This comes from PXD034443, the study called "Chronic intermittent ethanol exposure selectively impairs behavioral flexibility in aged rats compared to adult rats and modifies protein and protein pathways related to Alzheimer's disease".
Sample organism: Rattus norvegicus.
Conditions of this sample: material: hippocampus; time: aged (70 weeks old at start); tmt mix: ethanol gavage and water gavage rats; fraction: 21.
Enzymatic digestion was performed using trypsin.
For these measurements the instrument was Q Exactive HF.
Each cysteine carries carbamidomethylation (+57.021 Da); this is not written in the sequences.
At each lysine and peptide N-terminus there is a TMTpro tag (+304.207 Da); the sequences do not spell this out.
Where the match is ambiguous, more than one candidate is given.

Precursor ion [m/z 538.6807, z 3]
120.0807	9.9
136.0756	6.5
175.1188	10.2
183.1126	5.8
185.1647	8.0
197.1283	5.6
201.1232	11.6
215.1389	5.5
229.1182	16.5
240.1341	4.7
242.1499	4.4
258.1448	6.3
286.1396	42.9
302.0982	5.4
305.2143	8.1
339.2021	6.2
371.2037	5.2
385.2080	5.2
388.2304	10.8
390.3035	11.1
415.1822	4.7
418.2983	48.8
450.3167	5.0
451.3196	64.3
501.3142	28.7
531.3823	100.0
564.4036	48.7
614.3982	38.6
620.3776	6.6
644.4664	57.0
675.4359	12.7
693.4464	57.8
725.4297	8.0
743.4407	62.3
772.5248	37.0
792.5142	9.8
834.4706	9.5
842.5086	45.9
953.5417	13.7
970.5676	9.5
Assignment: ILLQVEILNVR
Confidence in the match: 0.99
Modified residues: only the fixed ones | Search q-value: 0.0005 | Species: Rattus norvegicus | Precursor neutral mass: 1613.020 Da | Order not fixed by the main ion series: N9-V10
Interpreted peaks: 175.1188 (y(1)), 201.1232 (internal VE-CO), 229.1182 (internal VE), 242.1499 (internal LQ), 305.2143 (tag ion), 371.2037 (y(3)-NH3), 388.2304 (y(3)), 390.3035 (a(1)), 418.2983 (b(1)), 501.3142 (y(4)), 531.3823 (b(2)), 614.3982 (y(5)), 644.4664 (b(3)), 725.4297 (y(6)-H2O), 743.4407 (y(6)), 772.5248 (b(4)), 842.5086 (y(7)), 953.5417 (y(8)-NH3), 970.5676 (y(8))